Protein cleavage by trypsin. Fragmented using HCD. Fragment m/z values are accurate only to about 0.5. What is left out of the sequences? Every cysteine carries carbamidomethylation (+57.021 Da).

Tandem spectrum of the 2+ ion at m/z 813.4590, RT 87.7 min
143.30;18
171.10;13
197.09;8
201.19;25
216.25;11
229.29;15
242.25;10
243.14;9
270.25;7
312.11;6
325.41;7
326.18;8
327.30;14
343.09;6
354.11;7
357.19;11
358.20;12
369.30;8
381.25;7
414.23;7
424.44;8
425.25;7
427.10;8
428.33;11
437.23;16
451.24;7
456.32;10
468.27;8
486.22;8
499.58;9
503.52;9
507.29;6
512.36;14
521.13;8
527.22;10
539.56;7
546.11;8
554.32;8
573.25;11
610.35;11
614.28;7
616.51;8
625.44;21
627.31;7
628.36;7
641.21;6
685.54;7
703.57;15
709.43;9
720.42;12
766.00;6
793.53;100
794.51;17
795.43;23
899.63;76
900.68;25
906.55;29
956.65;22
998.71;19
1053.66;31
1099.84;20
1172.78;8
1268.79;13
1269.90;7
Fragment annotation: 899.63 (y8); 900.68 (y8 isotope); 1099.84 (y10); 998.71 (y9); 143.30 (a2); 703.57 (y6); 171.10 (b2); 357.19 (b4); 610.35 (b7-H2O); 242.25 (b3); 527.22 (b6); 503.52 (y4); 709.43 (b8-H2O); 616.51 (y5); 685.54 (y6-H2O); 414.23 (b5)
Candidate sequences:
- VAADGLTVPVSLDLQK, 99%
Modifications: none; Bond coverage: 10 of 15; From protein: Copper-binding protein MbnP-like domain-containing protein (DR_A0302, Q9RYL0); Location: 213-228; Observed mass: 1624.903 Da; Order not shown by the fragments: V1-A2, P9-V10, D13-K16